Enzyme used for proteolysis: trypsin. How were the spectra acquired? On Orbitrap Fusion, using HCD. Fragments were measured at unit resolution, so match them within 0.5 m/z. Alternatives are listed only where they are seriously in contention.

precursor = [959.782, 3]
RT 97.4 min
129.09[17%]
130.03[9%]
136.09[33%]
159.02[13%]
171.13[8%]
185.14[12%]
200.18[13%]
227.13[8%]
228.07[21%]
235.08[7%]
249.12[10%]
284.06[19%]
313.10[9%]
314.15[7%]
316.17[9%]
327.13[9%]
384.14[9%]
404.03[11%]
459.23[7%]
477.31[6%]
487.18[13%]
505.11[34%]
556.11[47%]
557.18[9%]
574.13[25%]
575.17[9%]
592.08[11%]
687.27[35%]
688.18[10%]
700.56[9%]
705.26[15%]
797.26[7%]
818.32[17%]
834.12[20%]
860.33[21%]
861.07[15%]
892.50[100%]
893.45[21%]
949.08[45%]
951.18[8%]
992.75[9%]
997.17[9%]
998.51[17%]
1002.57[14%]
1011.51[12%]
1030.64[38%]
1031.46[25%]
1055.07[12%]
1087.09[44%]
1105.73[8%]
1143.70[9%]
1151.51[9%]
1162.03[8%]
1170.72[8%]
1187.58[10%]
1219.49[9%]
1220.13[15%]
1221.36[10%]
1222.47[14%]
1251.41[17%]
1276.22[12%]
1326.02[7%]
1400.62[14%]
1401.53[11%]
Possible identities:
#1 [Gln->pyro-Glu]-QEYTSLLYIPSQAPWDM[Oxidation]WNRDHK [0.99]
PTMs: cyclisation to pyroglutamate on the N-terminus and oxidation on M17 | Calculated monoisotopic mass: 2876.3228 Da | Share of listed intensity explained: 50% | Cleavages seen: 11 of 22 | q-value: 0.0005 | Observed mass: 2876.324 Da | Residues whose order the peaks leave open: Q1-Y3, P10-A13, P14-N19, H22-K23
Annotated peaks: 892.50 -> y14 2+ | 949.08 -> y15 2+ | 1087.09 -> y17 2+ | 1030.64 -> y16 2+ | 687.27 -> b6-H2O or y16 3+ | 505.11 -> b4 | 136.09 -> imm(Y) | 574.13 -> b5-H2O | 284.06 -> y2 | 818.32 -> b7 | 129.09 -> y1-H2O | 705.26 -> b6 | 1400.62 -> y10 | 200.18 -> y3 2+ | 487.18 -> b4-H2O | 159.02 -> imm(W) | 592.08 -> b5 | 1401.53 -> y10 isotope | 404.03 -> b3 | 1143.70 -> y18 2+ | 1162.03 -> b19 2+